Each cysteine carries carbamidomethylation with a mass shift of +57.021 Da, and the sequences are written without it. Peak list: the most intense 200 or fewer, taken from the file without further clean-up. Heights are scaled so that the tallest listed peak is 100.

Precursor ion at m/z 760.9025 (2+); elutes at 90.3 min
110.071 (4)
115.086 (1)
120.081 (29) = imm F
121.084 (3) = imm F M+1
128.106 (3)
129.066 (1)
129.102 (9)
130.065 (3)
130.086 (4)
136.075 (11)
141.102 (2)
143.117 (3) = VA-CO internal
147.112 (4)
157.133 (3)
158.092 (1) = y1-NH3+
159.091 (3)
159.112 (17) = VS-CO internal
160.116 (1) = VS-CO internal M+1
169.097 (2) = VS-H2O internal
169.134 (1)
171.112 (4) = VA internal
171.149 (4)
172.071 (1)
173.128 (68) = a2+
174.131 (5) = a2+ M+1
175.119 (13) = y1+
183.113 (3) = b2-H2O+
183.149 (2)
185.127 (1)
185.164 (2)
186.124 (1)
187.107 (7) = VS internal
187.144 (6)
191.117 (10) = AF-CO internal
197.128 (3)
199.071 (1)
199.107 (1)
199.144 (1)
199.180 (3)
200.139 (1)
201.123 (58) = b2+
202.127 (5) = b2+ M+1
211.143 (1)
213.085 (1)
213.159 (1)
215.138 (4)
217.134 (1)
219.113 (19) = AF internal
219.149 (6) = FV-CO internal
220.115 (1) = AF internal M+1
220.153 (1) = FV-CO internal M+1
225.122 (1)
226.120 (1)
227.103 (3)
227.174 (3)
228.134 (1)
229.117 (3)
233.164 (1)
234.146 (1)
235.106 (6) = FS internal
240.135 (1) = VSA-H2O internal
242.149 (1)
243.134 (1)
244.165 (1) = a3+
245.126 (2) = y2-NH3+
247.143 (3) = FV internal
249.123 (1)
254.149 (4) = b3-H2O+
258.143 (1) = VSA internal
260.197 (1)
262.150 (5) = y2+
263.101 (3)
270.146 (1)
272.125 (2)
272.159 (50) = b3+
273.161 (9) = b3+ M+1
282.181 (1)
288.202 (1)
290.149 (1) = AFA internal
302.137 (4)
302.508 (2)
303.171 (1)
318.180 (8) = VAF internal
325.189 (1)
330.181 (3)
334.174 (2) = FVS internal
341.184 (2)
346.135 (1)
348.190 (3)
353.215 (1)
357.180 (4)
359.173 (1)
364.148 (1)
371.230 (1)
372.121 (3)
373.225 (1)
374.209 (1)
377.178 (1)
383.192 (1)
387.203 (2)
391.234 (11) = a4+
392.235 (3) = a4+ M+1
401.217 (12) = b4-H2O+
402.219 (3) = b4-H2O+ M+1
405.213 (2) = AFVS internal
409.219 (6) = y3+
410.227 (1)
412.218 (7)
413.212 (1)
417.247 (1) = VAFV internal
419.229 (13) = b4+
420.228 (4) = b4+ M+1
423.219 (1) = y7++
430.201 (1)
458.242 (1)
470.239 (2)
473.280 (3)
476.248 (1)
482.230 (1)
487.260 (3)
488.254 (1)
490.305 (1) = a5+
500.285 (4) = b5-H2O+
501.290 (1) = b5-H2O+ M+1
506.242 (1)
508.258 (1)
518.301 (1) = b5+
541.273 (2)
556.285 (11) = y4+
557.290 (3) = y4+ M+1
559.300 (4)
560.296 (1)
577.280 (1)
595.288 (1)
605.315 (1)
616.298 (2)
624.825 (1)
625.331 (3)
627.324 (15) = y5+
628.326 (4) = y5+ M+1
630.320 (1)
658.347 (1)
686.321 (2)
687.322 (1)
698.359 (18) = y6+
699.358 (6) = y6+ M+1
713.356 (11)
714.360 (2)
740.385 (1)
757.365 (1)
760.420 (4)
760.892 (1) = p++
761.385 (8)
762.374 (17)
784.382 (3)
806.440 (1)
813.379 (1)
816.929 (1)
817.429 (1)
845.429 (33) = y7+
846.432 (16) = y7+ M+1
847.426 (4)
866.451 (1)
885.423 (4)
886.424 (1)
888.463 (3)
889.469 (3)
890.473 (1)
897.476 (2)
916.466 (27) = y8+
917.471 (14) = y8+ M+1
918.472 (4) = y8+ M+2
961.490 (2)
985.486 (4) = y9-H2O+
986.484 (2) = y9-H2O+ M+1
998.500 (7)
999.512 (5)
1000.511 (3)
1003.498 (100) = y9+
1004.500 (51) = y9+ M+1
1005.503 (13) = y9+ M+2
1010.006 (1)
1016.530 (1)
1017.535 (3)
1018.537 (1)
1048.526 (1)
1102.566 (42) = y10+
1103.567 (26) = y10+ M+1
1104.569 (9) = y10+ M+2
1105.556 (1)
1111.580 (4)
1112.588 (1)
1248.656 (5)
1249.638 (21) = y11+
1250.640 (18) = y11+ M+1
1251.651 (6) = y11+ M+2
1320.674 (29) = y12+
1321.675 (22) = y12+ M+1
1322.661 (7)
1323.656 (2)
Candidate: TVAFVSAFAAFFSR - very high, 99%
Molecular formula: C74H105N17O18; Bond coverage: 12 of 13; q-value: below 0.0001; Organism: Nasonia vitripennis; Neutral mass: 1519.790 Da; Residues whose order the peaks leave open: T1-V2

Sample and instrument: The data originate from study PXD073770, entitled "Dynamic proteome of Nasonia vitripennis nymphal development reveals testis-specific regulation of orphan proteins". The sample derives from Nasonia vitripennis. The digest was prepared with trypsin. These spectra were measured on Q Exactive HF.